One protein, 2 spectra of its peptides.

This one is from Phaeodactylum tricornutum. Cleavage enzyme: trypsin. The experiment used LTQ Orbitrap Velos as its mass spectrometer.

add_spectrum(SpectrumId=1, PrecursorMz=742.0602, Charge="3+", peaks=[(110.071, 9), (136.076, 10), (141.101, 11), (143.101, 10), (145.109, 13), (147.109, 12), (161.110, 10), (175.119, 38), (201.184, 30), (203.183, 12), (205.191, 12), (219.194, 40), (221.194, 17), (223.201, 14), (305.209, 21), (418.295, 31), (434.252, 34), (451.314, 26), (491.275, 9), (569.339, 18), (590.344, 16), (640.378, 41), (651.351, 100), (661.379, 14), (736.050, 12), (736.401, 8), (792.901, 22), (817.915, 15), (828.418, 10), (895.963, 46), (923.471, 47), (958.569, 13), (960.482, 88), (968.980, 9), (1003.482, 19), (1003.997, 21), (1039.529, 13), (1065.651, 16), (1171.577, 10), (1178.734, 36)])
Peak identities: 175.119 -> y1, 569.339 -> y5, 640.378 -> y6, 651.351 -> y12²⁺, 817.915 -> y15²⁺, 895.963 -> y17²⁺, 434.252 -> b1, 491.275 -> b2, 590.344 -> b3, 661.379 -> b4, 923.471 -> b6, 792.901 -> b12²⁺, 828.418 -> b13²⁺, 968.980 -> b16²⁺, 1171.577 -> y11-NH3, 960.482 -> b16-NH3²⁺, 736.050 -> prec-H2O³⁺, 136.076 -> Y immonium, 305.209 -> whole tag
What it could be:
* [+304.2054]-EGVAFDIGGYRDAPPSIR (prob. 99%)

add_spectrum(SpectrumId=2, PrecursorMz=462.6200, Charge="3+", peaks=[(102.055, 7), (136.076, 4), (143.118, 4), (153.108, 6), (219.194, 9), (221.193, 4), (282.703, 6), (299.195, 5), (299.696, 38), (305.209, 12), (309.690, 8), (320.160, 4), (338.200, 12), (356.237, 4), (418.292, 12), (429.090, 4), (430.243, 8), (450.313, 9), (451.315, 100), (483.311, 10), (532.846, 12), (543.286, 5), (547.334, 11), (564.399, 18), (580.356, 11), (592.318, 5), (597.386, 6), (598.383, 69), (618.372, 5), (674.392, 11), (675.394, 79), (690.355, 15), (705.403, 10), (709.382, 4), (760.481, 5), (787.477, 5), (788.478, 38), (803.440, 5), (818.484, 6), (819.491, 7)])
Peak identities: 451.315 -> y1, 598.383 -> y2, 299.696 -> y2²⁺, 356.237 -> y3²⁺, 418.292 -> b1, 547.334 -> b2, 618.372 -> b3, 675.394 -> b4, 788.478 -> b5, 760.481 -> a5, 102.055 -> E immonium, 305.209 -> whole tag
What it could be:
* [+304.2054]-LEAGIFK[+304.2054] (prob. 90%)

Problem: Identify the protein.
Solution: phosphoserine transaminase (PTTT1_LOCUS269, A0A8J9WZU8).

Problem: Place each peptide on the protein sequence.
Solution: LEAGIFK (232-238), EGVAFDIGGYRDAPPSIR (326-343).

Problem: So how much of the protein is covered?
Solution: Covered: 25 of 372 residues = 7%.